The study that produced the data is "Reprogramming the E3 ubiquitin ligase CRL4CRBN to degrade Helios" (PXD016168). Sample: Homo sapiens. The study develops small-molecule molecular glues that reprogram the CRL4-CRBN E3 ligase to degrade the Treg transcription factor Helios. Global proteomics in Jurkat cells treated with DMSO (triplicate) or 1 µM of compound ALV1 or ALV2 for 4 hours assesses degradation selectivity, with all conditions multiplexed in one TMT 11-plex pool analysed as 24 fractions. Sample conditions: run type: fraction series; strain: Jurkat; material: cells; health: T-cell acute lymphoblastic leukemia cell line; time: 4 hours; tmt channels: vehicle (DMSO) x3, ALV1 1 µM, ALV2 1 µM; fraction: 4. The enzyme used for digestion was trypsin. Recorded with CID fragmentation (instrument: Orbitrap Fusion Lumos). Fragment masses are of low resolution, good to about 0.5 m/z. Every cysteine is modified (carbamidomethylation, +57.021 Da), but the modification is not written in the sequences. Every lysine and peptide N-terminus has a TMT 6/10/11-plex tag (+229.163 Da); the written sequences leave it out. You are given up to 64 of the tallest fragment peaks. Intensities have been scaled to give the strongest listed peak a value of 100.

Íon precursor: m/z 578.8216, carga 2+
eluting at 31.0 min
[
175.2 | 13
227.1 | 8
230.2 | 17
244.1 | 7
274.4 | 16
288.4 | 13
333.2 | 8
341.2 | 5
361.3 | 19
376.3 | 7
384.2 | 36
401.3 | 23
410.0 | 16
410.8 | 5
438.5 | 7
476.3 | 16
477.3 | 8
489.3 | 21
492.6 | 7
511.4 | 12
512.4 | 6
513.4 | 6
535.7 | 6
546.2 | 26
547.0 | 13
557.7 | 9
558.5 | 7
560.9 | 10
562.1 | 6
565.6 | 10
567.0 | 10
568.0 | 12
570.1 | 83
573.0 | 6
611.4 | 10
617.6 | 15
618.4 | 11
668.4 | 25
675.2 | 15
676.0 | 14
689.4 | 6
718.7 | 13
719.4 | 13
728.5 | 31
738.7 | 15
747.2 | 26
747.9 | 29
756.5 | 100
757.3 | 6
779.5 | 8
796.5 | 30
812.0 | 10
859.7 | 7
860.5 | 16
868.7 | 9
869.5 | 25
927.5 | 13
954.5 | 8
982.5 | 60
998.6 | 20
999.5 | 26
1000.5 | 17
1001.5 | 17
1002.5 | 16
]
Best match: MQGPIPER
Estimated confidence: 95%
PTMs: only the fixed ones; Formula: C47[13C]4H86N13[15N]O14S; Mass error: +1.1 ppm; Protein match: Dual specificity mitogen-activated protein kinase kinase 7 (MAP2K7, O14733); Protein positions: 210-217; Order not fixed by the main ion series: P4-I5, P6-E7
Peak identities:
[
175.2 | 13 <y1>
227.1 | 8 <?>
230.2 | 17 <?>
244.1 | 7 <?>
274.4 | 16 <?>
288.4 | 13 <?>
333.2 | 8 <a1>
341.2 | 5 <?>
361.3 | 19 <b1>
376.3 | 7 <?>
384.2 | 36 <y3-17>
401.3 | 23 <y3>
410.0 | 16 <?>
410.8 | 5 <?>
438.5 | 7 <?>
476.3 | 16 <?>
477.3 | 8 <?>
489.3 | 21 <b2>
492.6 | 7 <?>
511.4 | 12 <?>
512.4 | 6 <?>
513.4 | 6 <?>
535.7 | 6 <?>
546.2 | 26 <b3>
547.0 | 13 <?>
557.7 | 9 <?>
558.5 | 7 <?>
560.9 | 10 <?>
562.1 | 6 <?>
565.6 | 10 <?>
567.0 | 10 <?>
568.0 | 12 <?>
570.1 | 83 <precursor-18^2>
573.0 | 6 <?>
611.4 | 10 <y5>
617.6 | 15 <?>
618.4 | 11 <?>
668.4 | 25 <y6>
675.2 | 15 <?>
676.0 | 14 <?>
689.4 | 6 <?>
718.7 | 13 <?>
719.4 | 13 <?>
728.5 | 31 <a5>
738.7 | 15 <?>
747.2 | 26 <?>
747.9 | 29 <?>
756.5 | 100 <b5>
757.3 | 6 <b5 13C>
779.5 | 8 <y7-17>
796.5 | 30 <y7>
812.0 | 10 <?>
859.7 | 7 <?>
860.5 | 16 <?>
868.7 | 9 <?>
869.5 | 25 <?>
927.5 | 13 <?>
954.5 | 8 <a7>
982.5 | 60 <b7>
998.6 | 20 <?>
999.5 | 26 <?>
1000.5 | 17 <?>
1001.5 | 17 <?>
1002.5 | 16 <?>
]